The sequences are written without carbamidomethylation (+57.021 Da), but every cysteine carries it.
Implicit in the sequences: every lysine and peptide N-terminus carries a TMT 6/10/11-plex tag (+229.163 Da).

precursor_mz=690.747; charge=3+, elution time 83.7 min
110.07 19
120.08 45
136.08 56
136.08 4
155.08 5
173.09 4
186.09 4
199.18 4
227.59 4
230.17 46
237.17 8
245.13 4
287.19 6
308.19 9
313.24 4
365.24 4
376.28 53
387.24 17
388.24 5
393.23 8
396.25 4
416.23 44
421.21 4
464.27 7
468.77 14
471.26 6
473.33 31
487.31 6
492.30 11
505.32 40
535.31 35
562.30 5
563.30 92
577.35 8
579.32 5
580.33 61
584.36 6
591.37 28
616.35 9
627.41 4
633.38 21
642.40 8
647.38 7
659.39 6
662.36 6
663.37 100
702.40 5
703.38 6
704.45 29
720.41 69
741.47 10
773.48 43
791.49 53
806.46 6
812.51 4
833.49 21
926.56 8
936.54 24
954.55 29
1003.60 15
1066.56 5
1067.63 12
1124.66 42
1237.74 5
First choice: YVVLSYLGLLSQEK
Confidence in the match: 99%
Lower-ranked matches: none close
Molecular formula: C92[13C]8H162N18[15N]2O26 | Calculated mass: 2069.2178 Da | Share of listed intensity explained: 52% | Protein: Bcl-2-like protein 13 (Bcl2l13, P59017) | Position in protein: 17-30 | Organism: Mus musculus | Measured neutral mass: 2069.219 Da | Order taken from the database: none
Ion assignments: y(1) at 376.28 | y(2) at 505.32 | y(3) at 633.38 | y(4) at 720.41 | y(5) at 833.49 | y(7) at 1003.60 | b(1) at 393.23 | b(2) at 492.30 | b(3) at 591.37 | b(4) at 704.45 | b(5) at 791.49 | b(6) at 954.55 | b(7) at 1067.63 | b(8) at 1124.66 | b(9) at 1237.74 | y(2)-H2O at 487.31 | y(3)-NH3 at 616.35 | y(3)-H2O 2+ at 308.19 | y(4)-H2O at 702.40 | y(4)-NH3 at 703.38 | b(5)-H2O at 773.48 | b(6)-H2O at 936.54 | a(1) at 365.24 | a(6) at 926.56 | int SYLG at 421.21 | imm Y at 136.08 | cleaved tag at 230.17

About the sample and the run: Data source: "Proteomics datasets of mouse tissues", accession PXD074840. Species sampled: Mus musculus. Proteins were cut into peptides with trypsin. Run on Orbitrap Exploris 240, fragmented with HCD.